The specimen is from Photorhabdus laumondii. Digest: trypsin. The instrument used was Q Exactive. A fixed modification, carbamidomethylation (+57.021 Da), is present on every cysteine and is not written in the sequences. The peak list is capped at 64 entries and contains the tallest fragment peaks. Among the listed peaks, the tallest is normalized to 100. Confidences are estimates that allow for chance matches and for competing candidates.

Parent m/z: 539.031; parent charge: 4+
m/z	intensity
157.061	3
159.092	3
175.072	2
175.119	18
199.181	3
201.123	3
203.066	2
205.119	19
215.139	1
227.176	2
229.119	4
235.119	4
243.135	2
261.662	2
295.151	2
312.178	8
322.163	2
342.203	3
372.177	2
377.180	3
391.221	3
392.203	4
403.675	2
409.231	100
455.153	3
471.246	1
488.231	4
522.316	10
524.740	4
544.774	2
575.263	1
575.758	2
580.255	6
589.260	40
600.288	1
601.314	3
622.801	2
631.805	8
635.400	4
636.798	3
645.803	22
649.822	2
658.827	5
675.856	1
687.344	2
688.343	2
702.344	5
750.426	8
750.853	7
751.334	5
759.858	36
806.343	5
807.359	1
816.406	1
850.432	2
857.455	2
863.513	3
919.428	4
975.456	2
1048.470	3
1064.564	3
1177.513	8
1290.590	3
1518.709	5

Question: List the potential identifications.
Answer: {"SDN(+0.98)HTLHIEEILDLLPHR": "95%"}

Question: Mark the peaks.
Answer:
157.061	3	n/a
159.092	3	n/a
175.072	2	a(2)
175.119	18	y(1)
199.181	3	int IL-CO
201.123	3	int LD-CO
203.066	2	b(2)
205.119	19	y(3) 2+
215.139	1	int TL
227.176	2	int IL
229.119	4	int LD
235.119	4	int PH
243.135	2	int IE
261.662	2	y(4) 2+
295.151	2	y(2)-NH3
312.178	8	y(2)
322.163	2	n/a
342.203	3	int ILD
372.177	2	int IEE
377.180	3	n/a
391.221	3	y(3)-H2O
392.203	4	y(3)-NH3
403.675	2	b(7) 2+
409.231	100	y(3)
455.153	3	b(4)
471.246	1	int EILD
488.231	4	n/a
522.316	10	y(4)
524.740	4	b(9) 2+
544.774	2	n/a
575.263	1	n/a
575.758	2	n/a
580.255	6	b(10)-H2O 2+
589.260	40	b(10) 2+
600.288	1	n/a
601.314	3	n/a
622.801	2	n/a
631.805	8	n/a
635.400	4	y(5)
636.798	3	b(11)-H2O 2+
645.803	22	b(11) 2+
649.822	2	n/a
658.827	5	n/a
675.856	1	n/a
687.344	2	n/a
688.343	2	n/a
702.344	5	b(12) 2+
750.426	8	y(6)
750.853	7	b(13)-H2O 2+
751.334	5	n/a
759.858	36	b(13) 2+
806.343	5	b(7)
807.359	1	b(7) isotope
816.406	1	b(14) 2+
850.432	2	n/a
857.455	2	n/a
863.513	3	y(7)
919.428	4	b(8)
975.456	2	n/a
1048.470	3	b(9)
1064.564	3	n/a
1177.513	8	b(10)
1290.590	3	b(11)
1518.709	5	b(13)

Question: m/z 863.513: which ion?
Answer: m/z 863.513 = y(7); the last 7 residues (LDLLPHR), charge 1+.

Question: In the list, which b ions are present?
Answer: b2, b4, b7, b8, b9, b10, b11, b12, b13 and b14.

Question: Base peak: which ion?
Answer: The signal at m/z 409.231 corresponds to y(3), namely the last 3 residues (PHR), charge 1+.